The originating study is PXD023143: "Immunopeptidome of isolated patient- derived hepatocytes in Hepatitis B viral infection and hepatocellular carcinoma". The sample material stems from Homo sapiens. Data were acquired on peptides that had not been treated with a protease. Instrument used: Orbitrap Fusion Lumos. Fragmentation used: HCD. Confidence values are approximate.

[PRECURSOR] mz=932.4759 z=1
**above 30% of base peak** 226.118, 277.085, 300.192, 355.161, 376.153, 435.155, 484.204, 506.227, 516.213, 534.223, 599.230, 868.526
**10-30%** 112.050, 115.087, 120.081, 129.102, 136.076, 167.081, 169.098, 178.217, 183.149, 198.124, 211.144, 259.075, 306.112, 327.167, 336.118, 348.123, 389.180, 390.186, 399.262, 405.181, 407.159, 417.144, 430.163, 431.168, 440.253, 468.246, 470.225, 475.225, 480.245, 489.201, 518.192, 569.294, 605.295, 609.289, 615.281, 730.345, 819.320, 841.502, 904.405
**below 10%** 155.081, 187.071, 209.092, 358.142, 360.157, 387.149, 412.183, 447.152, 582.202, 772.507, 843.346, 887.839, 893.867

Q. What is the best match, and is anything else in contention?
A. {"SAM[+15.9949]EVVPAL": "very high"}

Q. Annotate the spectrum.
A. {"y3": 300.19, "b3": 306.11, "int(AM[+15.9949]E)": 348.12, "int(M[+15.9949]EV-H2O)": 358.14, "int(M[+15.9949]EV)": 376.15, "y4": 399.26, "a4": 407.16, "b4-H2O": 417.14, "b4": 435.16, "b5-CH4SO": 470.23, "int(M[+15.9949]EVV)": 475.23, "a5": 506.23, "b5-H2O": 516.21, "b5": 534.22, "b6-CH4SO": 569.29, "b6-H2O": 615.28, "b7": 730.35}